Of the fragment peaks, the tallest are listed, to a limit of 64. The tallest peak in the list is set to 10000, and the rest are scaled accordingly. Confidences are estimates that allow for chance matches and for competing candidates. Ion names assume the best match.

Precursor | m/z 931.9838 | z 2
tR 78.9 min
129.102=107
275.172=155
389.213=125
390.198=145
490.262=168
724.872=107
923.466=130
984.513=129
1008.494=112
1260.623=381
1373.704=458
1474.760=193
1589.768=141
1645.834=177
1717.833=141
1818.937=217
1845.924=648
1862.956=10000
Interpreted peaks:
275.172 → y3
389.213 → y4
490.262 → y5
1008.494 → y9
724.872 → y13++
984.513 → b9
1260.623 → b11
1373.704 → b12
1474.760 → b13
1645.834 → b15
129.102 → y1-H2O
923.466 → prec-NH3++
1862.956 → prec
Best match: TLAEGQRVEFEITNGAK
ID confidence: 0.99
Elemental formula: C80H131N23O28
Calculated mass: 1861.9534 Da
Precursor error: -0.2 ppm
Explained intensity: 90%
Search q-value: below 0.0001
Neutral mass: 1861.953 Da

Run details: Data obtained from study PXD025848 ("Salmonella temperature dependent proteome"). Sample origin: Salmonella enterica subsp. enterica serovar Typhimurium str. 14028S. Conditions of this sample: strain: 14028s (NCTC 12023); genotype: wild type; material: whole cell lysate; treatment: growth temperature 20 °C; medium: LB medium. Proteolysis was carried out with trypsin. The spectra were recorded on Q Exactive.